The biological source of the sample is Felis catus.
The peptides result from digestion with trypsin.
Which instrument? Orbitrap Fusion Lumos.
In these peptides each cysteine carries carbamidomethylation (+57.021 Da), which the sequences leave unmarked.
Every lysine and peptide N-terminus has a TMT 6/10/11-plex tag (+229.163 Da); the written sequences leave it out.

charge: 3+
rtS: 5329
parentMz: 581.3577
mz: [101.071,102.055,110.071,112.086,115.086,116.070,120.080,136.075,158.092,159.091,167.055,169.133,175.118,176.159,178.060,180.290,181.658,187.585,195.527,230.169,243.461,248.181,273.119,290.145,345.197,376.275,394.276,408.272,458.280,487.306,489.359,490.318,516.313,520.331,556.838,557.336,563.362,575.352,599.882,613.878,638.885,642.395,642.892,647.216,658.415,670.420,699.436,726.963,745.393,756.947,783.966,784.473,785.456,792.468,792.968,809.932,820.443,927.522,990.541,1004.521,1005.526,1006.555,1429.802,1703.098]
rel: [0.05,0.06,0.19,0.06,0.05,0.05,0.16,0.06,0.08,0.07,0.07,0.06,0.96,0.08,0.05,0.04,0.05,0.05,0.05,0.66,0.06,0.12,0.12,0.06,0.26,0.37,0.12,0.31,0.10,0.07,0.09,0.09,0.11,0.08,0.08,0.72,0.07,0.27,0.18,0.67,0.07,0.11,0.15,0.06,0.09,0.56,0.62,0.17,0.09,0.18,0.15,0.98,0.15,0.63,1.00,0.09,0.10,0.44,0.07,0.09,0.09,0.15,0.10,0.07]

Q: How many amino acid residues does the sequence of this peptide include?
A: The peptide is 11 residues long.

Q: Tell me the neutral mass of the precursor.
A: Using (m/z − 1.00728) × 3, the mass is 1741.051 Da.

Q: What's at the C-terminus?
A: Arginine [R].

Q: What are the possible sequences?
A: DIKPSNILLDR (confidence 0.99)

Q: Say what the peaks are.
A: 112.09 imm. R-NH3 | 158.09 y1-NH3 | 175.12 y1 | 230.17 intact tag | 273.12 y2-NH3 | 290.15 y2 | 345.20 b1 | 408.27 b3++ | 458.28 b2 | 516.31 y4 | 557.34 b6++ | 575.35 precursor-H2O+++ | 613.88 b7++ | 642.89 y9++ | 670.42 b8++ | 699.44 y10++ | 726.96 b9++ | 784.47 b10++ | 927.52 y8